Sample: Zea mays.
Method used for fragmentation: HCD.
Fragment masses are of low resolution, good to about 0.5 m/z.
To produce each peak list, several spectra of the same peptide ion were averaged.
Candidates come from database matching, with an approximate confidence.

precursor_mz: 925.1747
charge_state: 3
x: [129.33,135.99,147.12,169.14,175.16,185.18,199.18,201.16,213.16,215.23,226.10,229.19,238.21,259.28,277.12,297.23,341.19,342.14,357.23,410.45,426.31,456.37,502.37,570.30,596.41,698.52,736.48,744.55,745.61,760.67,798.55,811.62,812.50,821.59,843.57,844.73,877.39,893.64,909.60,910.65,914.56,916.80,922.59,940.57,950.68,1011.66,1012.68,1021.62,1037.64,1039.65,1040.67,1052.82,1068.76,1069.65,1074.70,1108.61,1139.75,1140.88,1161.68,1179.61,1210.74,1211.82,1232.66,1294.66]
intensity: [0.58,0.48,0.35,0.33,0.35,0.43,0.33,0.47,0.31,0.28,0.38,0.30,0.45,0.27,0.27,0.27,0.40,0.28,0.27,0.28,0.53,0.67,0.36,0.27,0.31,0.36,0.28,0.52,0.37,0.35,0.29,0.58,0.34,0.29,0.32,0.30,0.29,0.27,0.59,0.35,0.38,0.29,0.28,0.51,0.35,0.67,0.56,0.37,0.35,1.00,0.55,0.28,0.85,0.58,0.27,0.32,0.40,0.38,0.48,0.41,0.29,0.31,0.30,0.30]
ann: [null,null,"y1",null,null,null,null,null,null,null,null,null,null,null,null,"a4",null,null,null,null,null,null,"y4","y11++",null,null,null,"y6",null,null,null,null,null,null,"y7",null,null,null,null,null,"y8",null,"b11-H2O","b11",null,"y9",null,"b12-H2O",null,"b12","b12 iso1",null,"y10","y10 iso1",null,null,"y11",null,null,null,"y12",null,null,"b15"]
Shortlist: {"VAGPASVAESAVPASLGVAAGPAVLENIQK": 0.90}
Mods: none | Bond coverage: 12 of 29 | Order not fixed by the main ion series: V1-A11, P13-S15, L16-V18, L25-E26, N27-Q29